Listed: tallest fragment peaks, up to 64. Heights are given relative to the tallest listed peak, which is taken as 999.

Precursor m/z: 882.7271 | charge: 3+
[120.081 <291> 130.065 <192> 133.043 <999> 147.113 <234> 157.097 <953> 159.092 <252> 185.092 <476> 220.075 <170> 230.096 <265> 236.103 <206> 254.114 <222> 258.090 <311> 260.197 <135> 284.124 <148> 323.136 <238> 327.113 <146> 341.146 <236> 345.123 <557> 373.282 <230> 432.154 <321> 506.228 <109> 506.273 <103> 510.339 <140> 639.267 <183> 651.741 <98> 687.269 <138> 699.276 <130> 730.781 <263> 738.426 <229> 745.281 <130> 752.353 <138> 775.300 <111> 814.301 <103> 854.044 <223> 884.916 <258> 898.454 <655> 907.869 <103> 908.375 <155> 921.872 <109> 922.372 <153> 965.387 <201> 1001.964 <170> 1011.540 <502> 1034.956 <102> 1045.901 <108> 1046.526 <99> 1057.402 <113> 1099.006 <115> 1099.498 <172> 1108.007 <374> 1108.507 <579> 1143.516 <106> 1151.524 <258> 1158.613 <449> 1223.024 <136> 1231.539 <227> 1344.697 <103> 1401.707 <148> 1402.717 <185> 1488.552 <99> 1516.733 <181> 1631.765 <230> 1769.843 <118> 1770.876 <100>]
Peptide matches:
#1 SPC(cam)SPDAYHDDGWFIC(cam)NNHLIK: 90%
PTMs: carbamidomethylation on C3 and carbamidomethylation on C16 | Elemental formula: C116H164N32O36S2 | Calculated monoisotopic mass: 2645.1427 Da | Error: +6.3 ppm
Peak identities:
  133.043 immonium C(cam)
  157.097 a2+
  898.454 y7+
  1108.507 y18++ isotope
  345.123 b3+
  1011.540 y8+
  185.092 b2+
  1158.613 y9+
  1108.007 y18++
  432.154 b4+
  258.090 int. PC(cam)
  120.081 immonium F
  230.096 int. PC(cam)-CO
  884.916 y14++
  1151.524 y19++
  159.092 immonium W
  147.113 y1+
  373.282 y3+
  1631.765 y13+
  738.426 y6+
  1231.539 y20++
  1402.717 y11+ isotope
  1516.733 y12+
  1099.498 y18-NH3++
  1001.964 y16++
  1401.707 y11+
  284.124 int. PDA
  327.113 b3-H2O+
  510.339 y4+
  1223.024 y20-NH3++
  260.197 y2+
  699.276 int. PDAYHD
  1099.006 y18-H2O++
  1344.697 y10+
  506.273 y8++
  1488.552 b13+
  651.741 b12++

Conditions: Protein digestion was performed with trypsin. Which instrument and fragmentation? Orbitrap Exploris 480 and HCD.